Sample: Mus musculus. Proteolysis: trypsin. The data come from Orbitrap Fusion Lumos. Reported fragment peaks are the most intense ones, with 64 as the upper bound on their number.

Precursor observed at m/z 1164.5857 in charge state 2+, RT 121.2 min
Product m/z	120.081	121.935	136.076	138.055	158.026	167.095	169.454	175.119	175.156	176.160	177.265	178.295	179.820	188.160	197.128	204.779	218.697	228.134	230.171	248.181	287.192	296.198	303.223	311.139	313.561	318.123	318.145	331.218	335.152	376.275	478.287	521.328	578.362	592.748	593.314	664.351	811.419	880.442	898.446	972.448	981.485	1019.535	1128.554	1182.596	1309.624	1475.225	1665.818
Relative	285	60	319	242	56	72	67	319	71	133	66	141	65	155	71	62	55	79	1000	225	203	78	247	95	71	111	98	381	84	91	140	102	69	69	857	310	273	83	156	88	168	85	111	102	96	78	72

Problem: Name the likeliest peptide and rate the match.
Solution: (tmt)-TFDAFSTFYLNSSGLIC(cam)R
Certainty: very high, 99%

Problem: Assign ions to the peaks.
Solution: y1 = 175.119; y2 = 335.152; y9 = 1019.535; y10 = 1182.596; b1 = 331.218; b2 = 478.287; b3 = 593.314; b4 = 664.351; b5 = 811.419; b6 = 898.446; b9 = 1309.624; y2-NH3 = 318.123; b6-H2O = 880.442; b7-H2O = 981.485; b8-H2O = 1128.554; a1 = 303.223; internal-LN = 228.134; internal-FY = 311.139; Imm-F = 120.081; Imm-Y = 136.076; tag ion = 230.171

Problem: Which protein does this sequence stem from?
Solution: Uncharacterized protein (2310061I04Rik, Q3UM69), residues 279 to 296.

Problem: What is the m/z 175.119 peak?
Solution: The ion y1 accounts for m/z 175.119: the last residue (R), charge 1+.